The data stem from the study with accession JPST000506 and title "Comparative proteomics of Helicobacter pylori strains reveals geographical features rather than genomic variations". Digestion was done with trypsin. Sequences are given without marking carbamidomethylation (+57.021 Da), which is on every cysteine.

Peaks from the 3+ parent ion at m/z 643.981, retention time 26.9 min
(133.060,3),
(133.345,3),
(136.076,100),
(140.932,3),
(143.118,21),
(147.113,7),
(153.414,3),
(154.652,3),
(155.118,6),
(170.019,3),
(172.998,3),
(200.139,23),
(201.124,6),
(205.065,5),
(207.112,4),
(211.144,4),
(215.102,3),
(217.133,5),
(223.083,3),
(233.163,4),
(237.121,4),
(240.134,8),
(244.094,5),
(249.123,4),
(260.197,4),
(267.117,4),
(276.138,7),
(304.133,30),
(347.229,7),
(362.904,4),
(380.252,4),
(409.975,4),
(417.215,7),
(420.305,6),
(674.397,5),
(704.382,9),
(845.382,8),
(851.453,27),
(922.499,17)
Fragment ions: y1+ 147.113 | y2+ 260.197 | y3+ 347.229 | y6+ 704.382 | y7+ 851.453 | y8+ 922.499 | b2+ 205.065 | b3+ 304.133 | b4+ 417.215 | b8+ 845.382 | b3-CH4SO+ 240.134 | a3+ 276.138 | int. LS 201.124 | int. QD 244.094 | immonium Y 136.076
Shortlist:
* M[Oxidation]GVLGQDQYAFEDLSLK - 99%
PTMs: oxidation on M1 | Monoisotopic mass: 1928.9190 Da | Matched intensity: 66% | Bond coverage: 10 of 16 | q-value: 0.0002 | Observed mass: 1928.921 Da